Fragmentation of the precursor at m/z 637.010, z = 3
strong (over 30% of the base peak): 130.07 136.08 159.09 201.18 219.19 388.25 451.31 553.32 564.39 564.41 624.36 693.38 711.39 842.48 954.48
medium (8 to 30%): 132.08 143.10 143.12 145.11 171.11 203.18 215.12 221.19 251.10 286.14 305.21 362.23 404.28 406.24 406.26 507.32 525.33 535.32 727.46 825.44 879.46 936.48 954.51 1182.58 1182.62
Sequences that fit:
1. (+304.21)-TFASWGIDYLK(+304.21) - very strong, 99%
Calculated monoisotopic mass: 1908.0607 Da
Intensity explained: 63%
Bonds covered: 9 of 10
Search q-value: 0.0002
What each peak is: 451.31 [y1]; 564.39 [y2]; 727.46 [y3]; 842.48 [y4]; 406.26 [b1]; 553.32 [b2]; 624.36 [b3]; 711.39 [b4]; 954.48 [b6]; 1182.62 [b8]; 535.32 [b2-H2O]; 693.38 [b4-H2O]; 879.46 [b5-H2O]; 936.48 [b6-H2O]; 525.33 [a2]; 143.12 [int GI-CO]; 171.11 [int GI]; 286.14 [int GID]; 136.08 [Imm-Y]; 159.09 [Imm-W]; 305.21 [cleaved tag]

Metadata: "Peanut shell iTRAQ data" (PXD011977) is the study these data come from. Derived from Arachis hypogaea. Sample details: run type: fraction series; material: shell; extract: high-pH reversed-phase peptide fraction; itraq channels: mixed treatment conditions. Digestion protease: trypsin. What were the spectra measured on? TripleTOF 5600.